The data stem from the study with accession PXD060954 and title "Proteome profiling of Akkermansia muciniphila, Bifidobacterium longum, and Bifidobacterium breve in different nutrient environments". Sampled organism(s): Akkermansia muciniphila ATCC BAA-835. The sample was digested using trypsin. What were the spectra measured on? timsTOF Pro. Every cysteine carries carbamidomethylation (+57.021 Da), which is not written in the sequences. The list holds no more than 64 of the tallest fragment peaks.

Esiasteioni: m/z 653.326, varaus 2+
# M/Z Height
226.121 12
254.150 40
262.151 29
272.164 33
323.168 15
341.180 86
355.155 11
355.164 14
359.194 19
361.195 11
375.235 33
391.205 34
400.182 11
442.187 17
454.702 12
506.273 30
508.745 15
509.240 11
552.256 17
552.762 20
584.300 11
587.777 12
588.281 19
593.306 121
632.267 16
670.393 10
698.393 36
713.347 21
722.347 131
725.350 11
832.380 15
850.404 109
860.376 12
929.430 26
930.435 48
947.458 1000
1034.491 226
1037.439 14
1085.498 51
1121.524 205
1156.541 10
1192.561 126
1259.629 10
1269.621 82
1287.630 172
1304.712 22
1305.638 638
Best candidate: IASSPQESMLSR (near certain, 99%)
Matched intensity: 83%
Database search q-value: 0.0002
Source protein: Uncharacterized protein (Amuc_0513, B2UNY1)
Location: 334-345
Organism: Akkermansia muciniphila
Residues the ladder does not order: S11-R12
Marked peaks: 262.151 -> y2, 375.235 -> y3, 506.273 -> y4, 593.306 -> y5, 722.347 -> y6, 850.404 -> y7, 947.458 -> y8, 1034.491 -> y9, 1121.524 -> y10, 1192.561 -> y11, 272.164 -> b3, 359.194 -> b4, 584.300 -> b6, 713.347 -> b7, 930.435 -> y8-17, 508.745 -> y9-18^2, 509.240 -> y9-17^2, 552.256 -> y10-18^2, 587.777 -> y11-18^2, 254.150 -> b3-18, 341.180 -> b4-18, 1305.638 -> p, 355.164 -> internal-PQE, 400.182 -> internal-SSPQ, 552.762 -> y10-18^2 isotope